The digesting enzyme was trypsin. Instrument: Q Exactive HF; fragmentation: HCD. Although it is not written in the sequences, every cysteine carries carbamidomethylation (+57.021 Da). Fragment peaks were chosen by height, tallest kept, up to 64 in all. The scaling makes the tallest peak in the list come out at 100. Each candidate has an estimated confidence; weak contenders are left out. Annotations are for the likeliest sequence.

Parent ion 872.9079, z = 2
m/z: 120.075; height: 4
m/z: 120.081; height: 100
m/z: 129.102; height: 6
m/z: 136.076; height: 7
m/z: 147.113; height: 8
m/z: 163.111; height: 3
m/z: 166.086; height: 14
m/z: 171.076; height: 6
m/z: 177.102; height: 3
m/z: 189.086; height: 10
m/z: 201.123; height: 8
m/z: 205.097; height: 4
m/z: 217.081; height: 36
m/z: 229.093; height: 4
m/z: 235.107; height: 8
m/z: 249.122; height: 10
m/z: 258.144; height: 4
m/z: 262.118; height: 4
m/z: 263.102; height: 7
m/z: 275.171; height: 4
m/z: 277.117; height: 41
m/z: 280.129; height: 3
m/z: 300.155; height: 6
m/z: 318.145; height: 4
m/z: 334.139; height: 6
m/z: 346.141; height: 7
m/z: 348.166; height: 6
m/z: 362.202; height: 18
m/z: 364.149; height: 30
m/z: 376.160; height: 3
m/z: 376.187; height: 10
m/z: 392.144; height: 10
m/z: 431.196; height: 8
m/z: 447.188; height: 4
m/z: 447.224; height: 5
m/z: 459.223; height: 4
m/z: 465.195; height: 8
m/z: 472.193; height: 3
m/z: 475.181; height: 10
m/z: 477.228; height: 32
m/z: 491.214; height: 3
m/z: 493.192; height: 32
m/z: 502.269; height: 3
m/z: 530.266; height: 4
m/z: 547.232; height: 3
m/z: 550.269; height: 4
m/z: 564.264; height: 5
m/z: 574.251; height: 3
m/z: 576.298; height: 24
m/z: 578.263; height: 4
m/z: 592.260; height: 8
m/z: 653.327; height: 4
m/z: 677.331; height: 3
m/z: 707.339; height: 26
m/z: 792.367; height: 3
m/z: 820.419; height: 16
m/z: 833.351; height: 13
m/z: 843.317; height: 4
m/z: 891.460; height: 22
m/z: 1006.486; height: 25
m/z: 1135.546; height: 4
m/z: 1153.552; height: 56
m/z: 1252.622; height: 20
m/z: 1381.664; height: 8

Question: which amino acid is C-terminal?
Lysine, written K.

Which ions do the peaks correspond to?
{"y1 +K": 147.113, "y2 +Q": 275.171, "y3 +S": 362.202, "y4 +D": 477.228, "y5 +V": 576.298, "y6 +M": 707.339, "y7 +L": 820.419, "y8 +A": 891.460, "y9 +D": 1006.486, "y10 +F": 1153.552, "y11 +V": 1252.622, "y12 +E": 1381.664, "b2 +TD": 217.081, "b3 +F": 364.149, "b4 +E": 493.192, "b5 +V": 592.260, "y1-18": 129.102, "y2-17": 258.144, "y4-18": 459.223, "y10-18": 1135.546, "b3-18": 346.141, "b4-18": 475.181, "b5-18": 574.251, "a2": 189.086, "a4": 465.195, "a5": 564.264, "internal-DF-28": 235.107, "internal-FE-28": 249.122, "internal-DF": 263.102, "internal-FE": 277.117, "internal-DAL": 300.155, "internal-FDA": 334.139, "internal-FEV": 376.187, "internal-DFE": 392.144, "internal-DALM": 431.196, "internal-FDAL": 447.224, "internal-DFEV": 491.214, "imm. F": 120.081}

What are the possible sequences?
TDFEVFDALMVDSQK
Confidence: very high, 99%

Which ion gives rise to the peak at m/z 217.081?
m/z 217.081 is labelled b2, which refers to the first 2 residues (TD), charge 1+.

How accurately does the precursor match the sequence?
That is an error of -0.7 ppm, since the calculated m/z is 872.9086.

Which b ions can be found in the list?
b2, b3, b4 and b5.